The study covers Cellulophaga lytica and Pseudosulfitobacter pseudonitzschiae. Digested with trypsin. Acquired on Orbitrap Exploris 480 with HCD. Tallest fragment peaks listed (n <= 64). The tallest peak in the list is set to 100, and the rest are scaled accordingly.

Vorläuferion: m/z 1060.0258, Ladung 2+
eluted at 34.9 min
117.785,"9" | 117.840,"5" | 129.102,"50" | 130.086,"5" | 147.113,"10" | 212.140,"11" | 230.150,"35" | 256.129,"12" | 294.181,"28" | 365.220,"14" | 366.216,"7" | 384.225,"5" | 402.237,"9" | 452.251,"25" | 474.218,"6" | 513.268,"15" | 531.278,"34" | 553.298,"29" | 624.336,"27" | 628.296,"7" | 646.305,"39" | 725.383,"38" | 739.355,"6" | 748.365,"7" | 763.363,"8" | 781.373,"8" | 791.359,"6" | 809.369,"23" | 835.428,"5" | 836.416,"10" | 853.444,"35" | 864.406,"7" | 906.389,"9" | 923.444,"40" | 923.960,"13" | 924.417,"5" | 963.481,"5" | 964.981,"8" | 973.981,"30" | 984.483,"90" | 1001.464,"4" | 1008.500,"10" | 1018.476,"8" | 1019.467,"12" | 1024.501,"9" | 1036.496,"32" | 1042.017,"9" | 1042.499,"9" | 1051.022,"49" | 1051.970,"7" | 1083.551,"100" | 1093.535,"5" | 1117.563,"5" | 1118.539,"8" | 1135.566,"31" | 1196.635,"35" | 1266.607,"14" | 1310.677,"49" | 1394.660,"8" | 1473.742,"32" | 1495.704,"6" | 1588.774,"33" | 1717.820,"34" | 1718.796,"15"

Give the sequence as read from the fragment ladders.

Since the precursor at m/z 1060.0258 has charge 2+, its neutral mass is 2118.037 Da.

y ions, from the C-terminus, starting at water plus a proton (19.018):
y1 147.113: +128.095 = K
y2 294.181: +147.068 = F
y3 365.220: +71.039 = A
y4 452.251: +87.031 = S
y5 553.298: +101.047 = T
y6 624.336: +71.038 = A
y7 725.383: +101.047 = T
y8 853.444: +128.061 = Q
y9 984.483: +131.039 = M
y10 1083.551: +99.068 = V
y11 1196.635: +113.084 = L/I
y12 1310.677: +114.042 = N
y13 1473.742: +163.065 = Y
y14 1588.774: +115.032 = D
y15 1717.820: +129.046 = E
MH+ - last y ion: 401.22 = a stretch of undetermined residues

The b ions, taken from the N-terminus, build up from a proton (1.007):
b 402.237: +401.230 = a stretch of undetermined residues
b 531.278: +129.041 = E
b 646.305: +115.027 = D
b 809.369: +163.064 = Y
b 1036.496: +227.127 = a gap consistent with A + R, or L/I + N, or Q + V
b 1135.566: +99.070 = V
b 1266.607: +131.041 = M
b 1394.660: +128.053 = Q
b 1495.704: +101.044 = T

From these steps alone: <401.230>EDYNLVMQTATSAFK. Each L may be isoleucine.

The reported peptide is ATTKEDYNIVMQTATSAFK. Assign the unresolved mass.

401.230: ATTK, 401.227 by calculation
The whole peptide comes to 2118.030 Da, against 2118.037 measured.

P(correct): 0.99
Explained peaks:
- y1-H2O, 129.102
- y1-NH3, 130.086
- y1, 147.113
- internal TK-H2O, 212.140
- internal TK, 230.150
- b3-H2O, 256.129
- y2, 294.181
- y3, 365.220
- b4-H2O, 384.225
- b4, 402.237
- y4, 452.251
- internal TKED, 474.218
- b5-H2O, 513.268
- b5, 531.278
- y5, 553.298
- y6, 624.336
- b6-H2O, 628.296
- b6, 646.305
- y7, 725.383
- b13-H2O^2+, 739.355
- b13^2+, 748.365
- a7, 781.373
- b7-H2O, 791.359
- b7, 809.369
- y8-H2O, 835.428
- y8-NH3, 836.416
- y8, 853.444
- b8-NH3, 906.389
- y17-H2O^2+, 964.981
- y17^2+, 973.981
- y9, 984.483
- a9, 1008.500
- b9-H2O, 1018.476
- b9-NH3, 1019.467
- y18^2+, 1024.501
- b9, 1036.496
- p-H2O^2+, 1051.022
- y10, 1083.551
- b10-H2O, 1117.563
- b10-NH3, 1118.539
- b10, 1135.566
- y11, 1196.635
- b11, 1266.607
- y12, 1310.677
- b12, 1394.660
- y13, 1473.742
- b13, 1495.704
- y14, 1588.774
- y15, 1717.820